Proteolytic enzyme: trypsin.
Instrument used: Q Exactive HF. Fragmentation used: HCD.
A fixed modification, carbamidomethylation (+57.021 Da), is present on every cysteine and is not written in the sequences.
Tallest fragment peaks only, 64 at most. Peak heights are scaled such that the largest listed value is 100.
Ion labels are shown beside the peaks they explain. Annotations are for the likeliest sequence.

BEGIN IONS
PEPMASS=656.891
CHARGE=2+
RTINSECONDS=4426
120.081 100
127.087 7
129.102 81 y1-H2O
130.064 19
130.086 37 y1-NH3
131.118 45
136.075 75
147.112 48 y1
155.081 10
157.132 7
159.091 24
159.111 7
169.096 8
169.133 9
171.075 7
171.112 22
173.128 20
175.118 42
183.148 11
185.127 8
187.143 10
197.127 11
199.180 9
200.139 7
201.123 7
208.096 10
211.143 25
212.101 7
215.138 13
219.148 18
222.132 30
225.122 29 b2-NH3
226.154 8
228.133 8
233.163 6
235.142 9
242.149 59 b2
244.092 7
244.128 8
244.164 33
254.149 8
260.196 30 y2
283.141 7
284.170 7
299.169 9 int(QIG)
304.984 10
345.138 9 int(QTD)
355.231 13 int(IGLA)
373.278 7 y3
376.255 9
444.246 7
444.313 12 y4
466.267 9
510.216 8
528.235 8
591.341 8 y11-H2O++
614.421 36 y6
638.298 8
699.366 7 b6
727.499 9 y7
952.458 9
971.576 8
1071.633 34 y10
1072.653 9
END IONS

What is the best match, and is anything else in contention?
IQTDQIGLALLK 0.99

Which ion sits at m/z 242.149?
For m/z 242.149, the assignment is b2: the first 2 residues (IQ), charge 1+.

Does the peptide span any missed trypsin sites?
Count: 0.

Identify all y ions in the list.
y1, y2, y3, y4, y6, y7 and y10.